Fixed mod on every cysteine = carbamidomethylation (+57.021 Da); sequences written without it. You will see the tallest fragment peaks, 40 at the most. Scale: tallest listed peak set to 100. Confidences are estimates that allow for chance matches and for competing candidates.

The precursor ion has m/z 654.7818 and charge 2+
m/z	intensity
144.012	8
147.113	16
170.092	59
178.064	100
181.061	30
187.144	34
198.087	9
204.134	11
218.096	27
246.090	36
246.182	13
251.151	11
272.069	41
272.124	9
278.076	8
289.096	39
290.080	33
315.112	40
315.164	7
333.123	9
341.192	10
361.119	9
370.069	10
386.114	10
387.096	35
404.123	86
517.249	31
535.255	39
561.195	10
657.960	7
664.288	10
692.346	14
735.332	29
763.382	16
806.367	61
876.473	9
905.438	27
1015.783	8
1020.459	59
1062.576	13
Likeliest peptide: CQDVAAECEVK
Confidence: 99%
Close rivals: none close
Monoisotopic mass: 1307.5486 Da | Explained intensity: 53% | Bond coverage: 8 of 10 | Protein match: Thioredoxin (TXN, O97508) | Protein positions: 62-72 | Precursor neutral mass: 1307.549 Da | Order not shown by the fragments: C1-Q2, C8-E9
Peak annotations:
144.012	8	?
147.113	16	y1
170.092	59	?
178.064	100	?
181.061	30	?
187.144	34	?
198.087	9	?
204.134	11	?
218.096	27	?
246.090	36	?
246.182	13	y2
251.151	11	?
272.069	41	b2-NH3
272.124	9	int(AAE)
278.076	8	?
289.096	39	b2
290.080	33	int(EC)
315.112	40	?
315.164	7	?
333.123	9	?
341.192	10	?
361.119	9	int(AEC)
370.069	10	?
386.114	10	b3-H2O
387.096	35	b3-NH3
404.123	86	b3
517.249	31	y4-H2O
535.255	39	y4
561.195	10	?
657.960	7	?
664.288	10	y5
692.346	14	?
735.332	29	y6
763.382	16	?
806.367	61	y7
876.473	9	?
905.438	27	y8
1015.783	8	?
1020.459	59	y9
1062.576	13	?

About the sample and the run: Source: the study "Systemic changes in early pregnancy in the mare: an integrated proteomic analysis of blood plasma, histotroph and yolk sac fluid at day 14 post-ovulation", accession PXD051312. The sample comes from Equus caballus. The protease used was trypsin. Peptides were fragmented with HCD.